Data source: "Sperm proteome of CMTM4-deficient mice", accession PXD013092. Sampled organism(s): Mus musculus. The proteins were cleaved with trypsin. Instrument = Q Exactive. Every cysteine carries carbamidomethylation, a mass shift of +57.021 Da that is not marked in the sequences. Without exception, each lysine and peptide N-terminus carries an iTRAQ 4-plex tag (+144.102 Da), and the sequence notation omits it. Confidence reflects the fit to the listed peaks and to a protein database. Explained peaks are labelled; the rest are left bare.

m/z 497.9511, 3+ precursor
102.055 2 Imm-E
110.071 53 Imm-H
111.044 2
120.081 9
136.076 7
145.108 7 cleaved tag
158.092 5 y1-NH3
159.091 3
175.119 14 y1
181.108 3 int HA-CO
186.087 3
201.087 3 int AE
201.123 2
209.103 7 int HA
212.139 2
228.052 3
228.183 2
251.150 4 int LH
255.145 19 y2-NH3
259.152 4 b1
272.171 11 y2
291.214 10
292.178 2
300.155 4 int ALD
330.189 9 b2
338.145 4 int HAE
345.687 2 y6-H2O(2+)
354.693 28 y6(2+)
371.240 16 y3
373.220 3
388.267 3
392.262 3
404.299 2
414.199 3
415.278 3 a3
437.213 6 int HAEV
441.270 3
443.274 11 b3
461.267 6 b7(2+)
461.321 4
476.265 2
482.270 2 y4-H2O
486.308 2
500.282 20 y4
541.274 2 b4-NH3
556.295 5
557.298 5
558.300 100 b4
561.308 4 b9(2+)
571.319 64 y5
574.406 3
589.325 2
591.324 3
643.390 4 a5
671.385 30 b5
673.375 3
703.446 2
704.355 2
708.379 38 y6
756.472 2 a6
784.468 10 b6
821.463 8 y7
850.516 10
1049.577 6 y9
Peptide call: NALDILHAEVPR
Assignment confidence: high
Mods: only the fixed ones; Mass error: -0.8 ppm; Bonds covered: 11 of 11; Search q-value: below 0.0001; From protein: Phospholipase B1, membrane-associated (Plb1, Q3TTY0); Order taken from the database: none